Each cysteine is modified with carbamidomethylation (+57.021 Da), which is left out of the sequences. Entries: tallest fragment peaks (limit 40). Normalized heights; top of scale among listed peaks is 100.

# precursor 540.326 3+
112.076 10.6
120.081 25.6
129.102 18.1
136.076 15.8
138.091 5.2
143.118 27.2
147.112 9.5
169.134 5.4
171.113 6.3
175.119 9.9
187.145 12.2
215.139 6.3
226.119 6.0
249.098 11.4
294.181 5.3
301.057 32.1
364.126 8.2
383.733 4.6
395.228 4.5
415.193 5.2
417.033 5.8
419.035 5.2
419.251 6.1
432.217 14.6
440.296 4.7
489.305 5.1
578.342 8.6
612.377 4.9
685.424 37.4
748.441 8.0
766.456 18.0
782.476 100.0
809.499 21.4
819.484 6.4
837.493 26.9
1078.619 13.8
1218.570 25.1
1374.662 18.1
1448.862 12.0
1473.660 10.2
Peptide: GILRPQTAPPVTIQK [almost certain, 99%]
Chemical formula: C73H127N21O20
Calculated mass: 1617.9566 Da
Intensity explained: 60%
Cleavages seen: 8 of 14
Source protein: alpha-L-rhamnosidase (Fjoh_4085, A5FCH3)
Taxon: Flavobacterium johnsoniae
Order not fixed by the main ion series: G1-I2, L3-R4, P5-T7, P10-V11, T12-I13
Explained peaks:
129.102  y1-H2O
138.091  y2²⁺
143.118  a2
147.112  y1
171.113  b2
187.145  int TI-CO
215.139  int TI
226.119  int PQ
294.181  int PPV
383.733  b7²⁺
395.228  int PPVT
419.251  b8²⁺
440.296  b4
489.305  y4
685.424  y6
748.441  b7-H2O
766.456  b7
782.476  y7
809.499  a8
819.484  b8-H2O
837.493  b8
1448.862  y13

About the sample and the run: Sample: Flavobacterium johnsoniae. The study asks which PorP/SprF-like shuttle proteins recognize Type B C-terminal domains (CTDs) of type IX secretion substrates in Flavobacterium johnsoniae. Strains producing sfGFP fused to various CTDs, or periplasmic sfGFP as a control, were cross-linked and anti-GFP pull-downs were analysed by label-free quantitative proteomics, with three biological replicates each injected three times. Protease: trypsin. Data were collected on Q Exactive Plus. Peaks come from MaxQuant's processed lists, in which most multiply charged fragments are given as 1+.